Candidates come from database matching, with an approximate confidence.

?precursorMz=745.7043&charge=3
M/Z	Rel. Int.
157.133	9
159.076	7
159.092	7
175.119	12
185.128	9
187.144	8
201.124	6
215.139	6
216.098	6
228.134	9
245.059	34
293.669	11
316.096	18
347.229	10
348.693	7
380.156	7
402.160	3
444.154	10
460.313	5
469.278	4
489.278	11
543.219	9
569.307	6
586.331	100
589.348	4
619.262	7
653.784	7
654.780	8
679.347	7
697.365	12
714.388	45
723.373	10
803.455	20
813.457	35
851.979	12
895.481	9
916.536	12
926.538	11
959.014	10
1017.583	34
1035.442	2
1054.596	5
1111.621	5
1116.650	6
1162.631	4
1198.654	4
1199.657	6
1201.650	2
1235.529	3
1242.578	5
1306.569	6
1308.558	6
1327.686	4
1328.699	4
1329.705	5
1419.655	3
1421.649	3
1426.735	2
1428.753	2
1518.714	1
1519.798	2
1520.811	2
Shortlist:
- SASANSAEAGGDTVTLDDILSLK | 0.90
Calculated mass: 2234.0914 Da; Error: -0.1 ppm; Share of listed intensity explained: 15%; Backbone bonds with an ion: 7 of 22; Observed mass: 2234.091 Da
What each peak is: 159.08 = b2, 347.23 = y3, 460.31 = y4, 803.46 = y7, 916.54 = y8, 1017.58 = y9, 1116.65 = y10, 1428.75 = y14-H2O

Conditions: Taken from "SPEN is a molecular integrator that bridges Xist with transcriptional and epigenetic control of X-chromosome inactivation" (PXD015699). Species of origin: Mus musculus. Recorded for this sample: material: nuclear extract; extract: GFP-trap immunoprecipitate. Digestion enzyme: trypsin. The peptide ions were fragmented by HCD; the mass spectrometer was Q Exactive HF-X.